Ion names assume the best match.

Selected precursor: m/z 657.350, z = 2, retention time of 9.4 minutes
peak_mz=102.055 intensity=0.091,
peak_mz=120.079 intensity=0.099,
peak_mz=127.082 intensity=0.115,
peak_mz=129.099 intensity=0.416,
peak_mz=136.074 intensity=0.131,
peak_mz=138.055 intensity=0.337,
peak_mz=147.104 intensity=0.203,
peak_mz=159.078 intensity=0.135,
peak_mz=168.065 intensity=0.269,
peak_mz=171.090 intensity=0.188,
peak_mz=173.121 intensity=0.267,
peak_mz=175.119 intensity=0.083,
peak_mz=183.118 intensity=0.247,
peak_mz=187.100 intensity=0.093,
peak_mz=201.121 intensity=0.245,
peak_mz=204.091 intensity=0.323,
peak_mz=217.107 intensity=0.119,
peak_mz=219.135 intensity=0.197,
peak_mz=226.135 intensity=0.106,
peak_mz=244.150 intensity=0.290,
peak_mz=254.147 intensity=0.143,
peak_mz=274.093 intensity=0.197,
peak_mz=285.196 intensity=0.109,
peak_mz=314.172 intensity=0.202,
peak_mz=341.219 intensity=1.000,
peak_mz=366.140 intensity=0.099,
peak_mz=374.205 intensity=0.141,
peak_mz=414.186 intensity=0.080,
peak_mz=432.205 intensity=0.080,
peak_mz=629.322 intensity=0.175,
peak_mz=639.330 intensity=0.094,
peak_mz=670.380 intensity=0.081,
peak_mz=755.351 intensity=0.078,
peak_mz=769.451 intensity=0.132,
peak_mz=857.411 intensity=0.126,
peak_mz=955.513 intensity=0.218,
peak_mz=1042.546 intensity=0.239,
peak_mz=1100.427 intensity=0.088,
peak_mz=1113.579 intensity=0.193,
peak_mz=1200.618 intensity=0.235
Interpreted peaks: y3 +PPK = 341.219, y6 +ETV = 670.380, y7 +V = 769.451, y9 +GE = 955.513, y10 +S = 1042.546, y11 +A = 1113.579, y12 +S = 1200.618, b2 +IS = 201.121, b3-H2O = 254.147, b8-H2O = 755.351, Imm-E = 102.055
Candidate: ISASGEVETVPPK (0.99)
Calculated monoisotopic mass: 1312.6874 Da | Matched intensity: 35% | Cleavages seen: 7 of 12 | Neutral mass: 1312.685 Da | Residues the ladder does not order: G5-E6, E8-V10, P11-K13

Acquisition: The protease here was trypsin.